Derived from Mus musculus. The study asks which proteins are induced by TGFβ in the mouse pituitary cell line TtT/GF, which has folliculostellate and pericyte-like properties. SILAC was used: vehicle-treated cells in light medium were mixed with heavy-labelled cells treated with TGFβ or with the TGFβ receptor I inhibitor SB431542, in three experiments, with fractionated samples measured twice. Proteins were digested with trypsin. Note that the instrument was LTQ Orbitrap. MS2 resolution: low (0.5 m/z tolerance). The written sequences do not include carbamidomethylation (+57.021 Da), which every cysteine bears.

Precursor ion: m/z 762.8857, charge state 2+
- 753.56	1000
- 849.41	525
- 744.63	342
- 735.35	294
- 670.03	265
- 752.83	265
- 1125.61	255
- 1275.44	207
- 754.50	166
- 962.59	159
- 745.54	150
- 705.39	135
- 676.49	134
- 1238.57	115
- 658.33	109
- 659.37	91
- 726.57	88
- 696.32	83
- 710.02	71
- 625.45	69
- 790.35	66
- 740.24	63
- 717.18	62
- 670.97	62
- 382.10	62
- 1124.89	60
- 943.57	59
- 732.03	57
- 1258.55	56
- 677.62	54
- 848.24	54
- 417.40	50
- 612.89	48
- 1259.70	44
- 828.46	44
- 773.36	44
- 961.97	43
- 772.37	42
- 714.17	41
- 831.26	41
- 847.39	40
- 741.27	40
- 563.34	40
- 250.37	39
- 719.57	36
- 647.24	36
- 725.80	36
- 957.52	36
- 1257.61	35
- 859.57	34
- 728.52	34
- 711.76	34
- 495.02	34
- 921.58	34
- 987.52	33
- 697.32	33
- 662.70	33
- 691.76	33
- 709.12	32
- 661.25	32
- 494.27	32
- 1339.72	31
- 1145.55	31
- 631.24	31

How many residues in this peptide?
It has 14 residues.

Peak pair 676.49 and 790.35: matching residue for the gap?
That is a gap of 113.86, so it matches asparagine (N) (residue mass 114.04).

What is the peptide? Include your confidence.
NATLYLNPSDGEPK[Label:13C(6)]
Est. probability: 99%
Next best: -

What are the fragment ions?
y2 (250.37) | b4-H2O (382.10) | b6-H2O (658.33) | b6 (676.49) | b6 isotope (677.62) | y7 (735.35) | precursor-H2O(2+) (753.56) | b7-H2O (772.37) | b7-NH3 (773.36) | b7 (790.35) | y8 (849.41) | b9-NH3 (957.52) | y9 (962.59) | y10 (1125.61) | y11 (1238.57) | b12-H2O (1257.61) | b12-NH3 (1258.55) | b12-NH3 isotope (1259.70) | b12 (1275.44) | y12 (1339.72)

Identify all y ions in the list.
y2, y7, y8, y9, y10, y11 and y12.

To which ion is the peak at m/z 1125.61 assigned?
m/z 1125.61 is assigned as y10, that is, the last 10 residues (YLNPSDGEPK), charge 1+.